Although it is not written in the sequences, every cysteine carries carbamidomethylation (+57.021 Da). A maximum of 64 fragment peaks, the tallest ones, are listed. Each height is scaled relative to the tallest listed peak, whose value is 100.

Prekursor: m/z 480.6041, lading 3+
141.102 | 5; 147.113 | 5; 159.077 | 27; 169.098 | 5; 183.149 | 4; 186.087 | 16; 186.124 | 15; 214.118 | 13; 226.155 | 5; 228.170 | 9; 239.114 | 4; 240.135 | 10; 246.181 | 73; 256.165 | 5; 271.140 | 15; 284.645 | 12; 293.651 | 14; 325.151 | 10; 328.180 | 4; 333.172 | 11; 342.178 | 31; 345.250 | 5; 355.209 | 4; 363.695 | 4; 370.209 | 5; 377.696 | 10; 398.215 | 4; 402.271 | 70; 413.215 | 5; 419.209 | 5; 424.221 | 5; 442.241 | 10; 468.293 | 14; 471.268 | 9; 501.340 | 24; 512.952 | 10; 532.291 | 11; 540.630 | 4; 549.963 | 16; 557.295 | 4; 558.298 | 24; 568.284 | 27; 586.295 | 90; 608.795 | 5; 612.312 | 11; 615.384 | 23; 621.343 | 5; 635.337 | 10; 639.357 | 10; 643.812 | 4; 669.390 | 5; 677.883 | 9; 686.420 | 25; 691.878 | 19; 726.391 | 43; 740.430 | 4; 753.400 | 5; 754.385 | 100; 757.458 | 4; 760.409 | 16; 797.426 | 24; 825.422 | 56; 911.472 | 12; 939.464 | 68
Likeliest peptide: DAVRGSPAANVGVKV
Chance of being right: 0.99
Runners-up: none in contention
Formula: C61H106N20O20 | Calculated mass: 1438.7892 Da | Intensity explained: 81% | Cleavages seen: 9 of 14 | Order taken from the database: D1-R4, G5-S6, K14-V15
Assigned peaks:
141.102 | 5 "internal PA-CO"; 147.113 | 5 "unknown"; 159.077 | 27 "a2"; 169.098 | 5 "internal PA"; 183.149 | 4 "unknown"; 186.087 | 16 "internal AN"; 186.124 | 15 "internal NV-CO"; 214.118 | 13 "internal NV"; 226.155 | 5 "unknown"; 228.170 | 9 "y2-H2O"; 239.114 | 4 "unknown"; 240.135 | 10 "internal PAA"; 246.181 | 73 "y2"; 256.165 | 5 "internal VGV"; 271.140 | 15 "internal NVG"; 284.645 | 12 "b6-H2O++"; 293.651 | 14 "b6++"; 325.151 | 10 "unknown"; 328.180 | 4 "unknown"; 333.172 | 11 "b7-H2O++"; 342.178 | 31 "b7++"; 345.250 | 5 "y3"; 355.209 | 4 "unknown"; 363.695 | 4 "unknown"; 370.209 | 5 "internal NVGV"; 377.696 | 10 "b8++"; 398.215 | 4 "internal RGSP"; 402.271 | 70 "y4"; 413.215 | 5 "b9++"; 419.209 | 5 "unknown"; 424.221 | 5 "unknown"; 442.241 | 10 "b4"; 468.293 | 14 "unknown"; 471.268 | 9 "unknown"; 501.340 | 24 "y5"; 512.952 | 10 "unknown"; 532.291 | 11 "unknown"; 540.630 | 4 "unknown"; 549.963 | 16 "unknown"; 557.295 | 4 "unknown"; 558.298 | 24 "a6"; 568.284 | 27 "b6-H2O"; 586.295 | 90 "b6"; 608.795 | 5 "unknown"; 612.312 | 11 "unknown"; 615.384 | 23 "y6"; 621.343 | 5 "unknown"; 635.337 | 10 "unknown"; 639.357 | 10 "unknown"; 643.812 | 4 "unknown"; 669.390 | 5 "y7-NH3"; 677.883 | 9 "unknown"; 686.420 | 25 "y7"; 691.878 | 19 "unknown"; 726.391 | 43 "a8"; 740.430 | 4 "y8-NH3"; 753.400 | 5 "unknown"; 754.385 | 100 "b8"; 757.458 | 4 "y8"; 760.409 | 16 "unknown"; 797.426 | 24 "a9"; 825.422 | 56 "b9"; 911.472 | 12 "a10"; 939.464 | 68 "b10"

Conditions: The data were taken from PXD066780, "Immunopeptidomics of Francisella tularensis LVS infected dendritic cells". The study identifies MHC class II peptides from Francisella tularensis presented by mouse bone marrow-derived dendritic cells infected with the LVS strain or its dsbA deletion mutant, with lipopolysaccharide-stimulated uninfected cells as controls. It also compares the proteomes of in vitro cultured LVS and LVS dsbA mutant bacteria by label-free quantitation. No protease was used to prepare these peptides. Measured on Q Exactive.